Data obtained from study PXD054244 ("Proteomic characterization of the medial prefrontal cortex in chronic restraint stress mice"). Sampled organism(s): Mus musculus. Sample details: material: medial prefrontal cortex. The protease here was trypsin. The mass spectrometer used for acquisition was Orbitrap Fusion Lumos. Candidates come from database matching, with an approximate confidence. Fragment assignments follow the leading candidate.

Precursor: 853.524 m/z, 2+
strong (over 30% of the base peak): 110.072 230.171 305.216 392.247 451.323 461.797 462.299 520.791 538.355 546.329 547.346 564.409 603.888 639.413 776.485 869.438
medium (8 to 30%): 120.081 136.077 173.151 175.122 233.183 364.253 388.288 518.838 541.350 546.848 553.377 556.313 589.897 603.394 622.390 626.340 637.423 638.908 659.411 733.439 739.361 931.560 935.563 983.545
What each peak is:
  451.323 y1 +K[+304.2071]
  564.409 y2 +L
  776.485 y4 +PD
  392.247 b1 +[+304.2071]-S
  546.329 b3 +PG
  659.411 b4 +L
  364.253 a1
  305.216 intact tag
Candidate: [+304.2071]-SPGLLGTPDLK[+304.2071] [confident]
Elemental formula: C65[13C]14H134N14[15N]4O22 | Monoisotopic mass: 1705.0271 Da | Explained intensity: 29% | Backbone bonds with an ion: 6 of 10 | Observed mass: 1705.033 Da | Order taken from the database: P2-G3, L5-T7, P8-D9